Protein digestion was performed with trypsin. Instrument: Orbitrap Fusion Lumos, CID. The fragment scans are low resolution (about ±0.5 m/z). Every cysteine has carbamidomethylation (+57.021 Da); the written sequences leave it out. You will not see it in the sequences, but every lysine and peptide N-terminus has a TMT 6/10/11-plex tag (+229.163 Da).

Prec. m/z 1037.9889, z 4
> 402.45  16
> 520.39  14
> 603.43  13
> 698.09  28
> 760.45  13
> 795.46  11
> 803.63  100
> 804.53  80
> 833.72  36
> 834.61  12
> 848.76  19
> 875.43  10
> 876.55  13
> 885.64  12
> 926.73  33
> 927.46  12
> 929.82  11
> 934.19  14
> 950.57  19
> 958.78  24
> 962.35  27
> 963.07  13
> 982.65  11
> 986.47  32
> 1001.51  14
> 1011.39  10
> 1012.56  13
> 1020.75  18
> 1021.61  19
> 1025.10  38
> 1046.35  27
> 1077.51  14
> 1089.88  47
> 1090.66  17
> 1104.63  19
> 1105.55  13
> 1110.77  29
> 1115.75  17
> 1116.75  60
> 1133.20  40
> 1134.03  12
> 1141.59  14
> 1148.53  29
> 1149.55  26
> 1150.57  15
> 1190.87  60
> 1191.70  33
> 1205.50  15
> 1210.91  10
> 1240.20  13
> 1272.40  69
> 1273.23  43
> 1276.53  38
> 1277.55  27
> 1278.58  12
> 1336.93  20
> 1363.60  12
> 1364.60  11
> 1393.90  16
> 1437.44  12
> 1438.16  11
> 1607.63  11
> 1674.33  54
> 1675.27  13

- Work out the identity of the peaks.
  520.39  y3 +SGK
803.63  y5 +PW
402.45  y5++
950.57  y6 +F
833.72  y10++
926.73  y11++ +W
1046.35  y14++ +PAA
1089.88  y15++ +S
1133.20  y16++ +S
1190.87  y17++ +D
1272.40  y18++ +Y
848.76  y18+++
1336.93  y19++ +E
1393.90  y20++ +N
929.82  y20+++
1437.44  y21++ +S
958.78  y21+++
1001.51  y23+++ +GA
1025.10  y24+++ +A
760.45  b4
875.43  b5 +D
962.35  b6 +S
1077.51  b7 +D
1148.53  b8 +A
1205.50  b9 +G
1276.53  b10 +A
1363.60  b11 +S
986.47  b16++
603.43  a3 or b9++
1277.55  b10 isotope
1364.60  b11 isotope

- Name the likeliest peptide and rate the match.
  QCLEDSDAGASNEYDSSPAAWNKEDFPWSGK [confident, 99%]